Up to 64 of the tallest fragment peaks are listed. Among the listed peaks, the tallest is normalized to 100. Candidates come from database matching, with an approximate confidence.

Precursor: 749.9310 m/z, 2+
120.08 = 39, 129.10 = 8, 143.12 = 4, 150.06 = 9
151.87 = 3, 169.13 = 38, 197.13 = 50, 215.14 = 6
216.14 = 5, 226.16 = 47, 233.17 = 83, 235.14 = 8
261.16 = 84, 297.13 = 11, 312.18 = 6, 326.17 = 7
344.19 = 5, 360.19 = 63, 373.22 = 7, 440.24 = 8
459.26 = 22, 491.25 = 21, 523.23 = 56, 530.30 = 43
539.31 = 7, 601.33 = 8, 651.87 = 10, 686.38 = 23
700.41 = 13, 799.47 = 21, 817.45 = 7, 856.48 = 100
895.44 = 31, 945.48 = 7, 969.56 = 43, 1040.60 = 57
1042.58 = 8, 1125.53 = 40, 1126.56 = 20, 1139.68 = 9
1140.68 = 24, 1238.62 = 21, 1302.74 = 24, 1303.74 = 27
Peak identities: y2 at 312.18, y3 at 440.24, y4 at 539.31, y5 at 686.38, y6 at 799.47, y7 at 856.48, y8 at 969.56, y9 at 1040.60, y10 at 1139.68, y11 at 1302.74, y11^2 at 651.87, b2 at 197.13, b3 at 360.19, b4 at 459.26, b5 at 530.30, b7 at 700.41, a2 at 169.13, int(IF-28) at 233.17, int(IF) at 261.16, imm(F) at 120.08, y11+i at 1303.74
Assignment: PVYVALGIFVQHR 0.99
Modified residues: none
Calculated mass: 1497.8456 Da
Precursor mass error: +1.2 ppm
Bonds covered: 10 of 12
Protein match: 5'-AMP-activated protein kinase subunit gamma-1 (PRKAG1, P54619)
Species: Homo sapiens

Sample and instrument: Origin (species): Homo sapiens. Ions fragmented via HCD.